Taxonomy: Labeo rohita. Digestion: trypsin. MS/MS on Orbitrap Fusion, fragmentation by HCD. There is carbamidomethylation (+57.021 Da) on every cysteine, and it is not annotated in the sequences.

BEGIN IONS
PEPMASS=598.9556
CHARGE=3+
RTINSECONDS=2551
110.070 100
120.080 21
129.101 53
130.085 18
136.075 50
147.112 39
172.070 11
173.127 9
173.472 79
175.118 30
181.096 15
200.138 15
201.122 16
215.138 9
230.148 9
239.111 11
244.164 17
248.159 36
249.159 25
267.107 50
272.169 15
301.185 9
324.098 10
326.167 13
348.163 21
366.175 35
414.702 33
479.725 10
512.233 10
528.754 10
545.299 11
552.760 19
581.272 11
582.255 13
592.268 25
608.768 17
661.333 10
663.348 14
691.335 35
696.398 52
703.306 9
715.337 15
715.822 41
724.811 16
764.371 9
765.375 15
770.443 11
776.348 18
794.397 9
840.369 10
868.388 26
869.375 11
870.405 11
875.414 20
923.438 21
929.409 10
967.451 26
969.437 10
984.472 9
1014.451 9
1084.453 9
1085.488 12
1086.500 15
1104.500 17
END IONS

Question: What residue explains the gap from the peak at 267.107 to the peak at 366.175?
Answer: With a residue mass of 99.068, valine (V) matches the gap of 99.068.

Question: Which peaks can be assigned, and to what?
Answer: H immonium = 110.070, y1-H2O = 129.101, y1-NH3 = 130.085, y1 = 147.112, TV-CO internal = 173.127, TV internal = 201.122, y2-H2O = 230.148, a2 = 239.111, y2 = 248.159, b2 = 267.107, EVP internal = 326.167, b3-H2O = 348.163, b3 = 366.175, b7++ = 414.702, b9++ = 528.754, y9++ = 552.760, b5 = 592.268, b10++ = 608.768, b6 = 691.335, y12++ = 715.337, b12++ = 724.811, y7 = 868.388, y8 = 967.451, y9-H2O = 1086.500, y9 = 1104.500

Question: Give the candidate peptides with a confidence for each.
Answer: HEVPEVHVECMTVTK
Confidence in the match: near certain, 99%

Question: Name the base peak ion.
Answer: The signal at m/z 110.070 corresponds to H immonium, namely the immonium ion of histidine.

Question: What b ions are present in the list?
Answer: b2, b3, b5, b6, b7, b9, b10 and b12.

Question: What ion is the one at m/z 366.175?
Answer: Identity of m/z 366.175: b3 - the first 3 residues (HEV), charge 1+.